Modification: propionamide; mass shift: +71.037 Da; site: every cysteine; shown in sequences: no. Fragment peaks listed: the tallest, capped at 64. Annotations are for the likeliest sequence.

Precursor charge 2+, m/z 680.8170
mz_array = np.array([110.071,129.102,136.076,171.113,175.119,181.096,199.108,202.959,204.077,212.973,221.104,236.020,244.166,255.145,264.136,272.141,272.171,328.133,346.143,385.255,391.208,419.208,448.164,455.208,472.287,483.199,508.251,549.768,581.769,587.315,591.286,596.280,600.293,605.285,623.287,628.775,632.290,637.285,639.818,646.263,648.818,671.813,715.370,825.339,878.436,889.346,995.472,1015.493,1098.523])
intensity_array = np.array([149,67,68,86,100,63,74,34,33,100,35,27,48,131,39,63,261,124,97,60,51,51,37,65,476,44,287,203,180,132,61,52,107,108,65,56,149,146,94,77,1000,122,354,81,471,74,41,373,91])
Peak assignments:
y1 175.119
y2 272.171
y3 385.255
y4 472.287
y5 587.315
y6 715.370
y7 878.436
y8 1015.493
y8^2 508.251
y9^2 581.769
y10^2 632.290
b2 199.108
b3 346.143
b4 483.199
b5 646.263
b7 889.346
y2-17 255.145
y9-64 1098.523
y9-64^2 549.768
y10-64^2 600.293
y10-18^2 623.287
b2-18 181.096
b3-18 328.133
a2 171.113
a4 455.208
p-64^2 648.818
p-18^2 671.813
internal-M[+15.9949]HY 448.164
immonium H 110.071
immonium Y 136.076
Suggested sequence: PTM[+15.9949]HYQDSLPR (firm)
Calculated mass: 1359.6241 Da
Precursor mass error: -3.4 ppm
From protein: Carnitine O-palmitoyltransferase 2, mitochondrial (CPT2, Q2KJB7)
Position in protein: 41-51
Precursor neutral mass: 1359.619 Da

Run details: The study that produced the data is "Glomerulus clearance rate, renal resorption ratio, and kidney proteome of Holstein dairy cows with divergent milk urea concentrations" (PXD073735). Source organism: Bos taurus. The sample: strain: German Holstein; material: kidney cortex and medulla; medium: total mixed ration, 15% crude protein. The peptides come from proteins digested with trypsin. Instrument: Q Exactive HF.